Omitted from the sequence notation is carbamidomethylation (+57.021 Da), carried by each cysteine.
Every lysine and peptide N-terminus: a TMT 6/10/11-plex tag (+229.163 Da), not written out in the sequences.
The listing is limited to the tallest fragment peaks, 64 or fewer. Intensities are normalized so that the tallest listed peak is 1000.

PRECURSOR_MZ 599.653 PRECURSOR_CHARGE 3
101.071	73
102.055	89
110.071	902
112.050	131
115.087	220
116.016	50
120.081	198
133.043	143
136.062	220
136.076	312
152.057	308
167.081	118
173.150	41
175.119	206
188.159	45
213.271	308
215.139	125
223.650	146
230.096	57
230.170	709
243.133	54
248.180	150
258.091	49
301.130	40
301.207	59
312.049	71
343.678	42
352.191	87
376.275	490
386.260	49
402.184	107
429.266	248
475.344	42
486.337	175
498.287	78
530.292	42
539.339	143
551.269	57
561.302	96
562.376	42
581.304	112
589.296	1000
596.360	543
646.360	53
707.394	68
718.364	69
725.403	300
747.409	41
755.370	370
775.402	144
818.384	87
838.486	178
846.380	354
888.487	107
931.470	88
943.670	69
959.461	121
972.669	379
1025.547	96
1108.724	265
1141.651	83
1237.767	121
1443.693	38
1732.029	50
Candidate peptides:
1) AQCPCILEGYK | 99%
Modified residues: only the fixed ones | Elemental formula: C73[13C]8H131N17[15N]2O22S2 | Calculated mass: 1795.9367 Da | Share of listed intensity explained: 45% | Cleavages seen: 9 of 10 | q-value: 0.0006 | From protein: Mucin-6 (MUC6, Q6W4X9) | Position in protein: 719-729 | Taxon: Homo sapiens | Precursor neutral mass: 1795.937 Da | Order not fixed by the main ion series: P4-C5
Annotation: 101.07 Q immonium | 102.06 E immonium | 133.04 C(cam) immonium | 136.08 Y immonium | 230.17 intact tag | 301.21 b1 | 376.28 y1 | 429.27 b2 | 539.34 y2 | 561.30 a3 | 589.30 b3 | 596.36 y3 | 707.39 y4-H2O | 725.40 y4 | 818.38 a5 | 838.49 y5 | 846.38 b5 | 931.47 a6 | 959.46 b6

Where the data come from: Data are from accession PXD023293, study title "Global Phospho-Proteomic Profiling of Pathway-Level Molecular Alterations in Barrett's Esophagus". This one is from Homo sapiens. Recorded for this sample: material: esophageal biopsy; multiplexed: Barrett's esophagus, paired adjacent normal and non-Barrett's control biopsies. Protease used: trypsin. Acquisition was done on Q Exactive HF-X. The peak lists were processed by MaxQuant, which moves fragments of known charge to their 1+ m/z.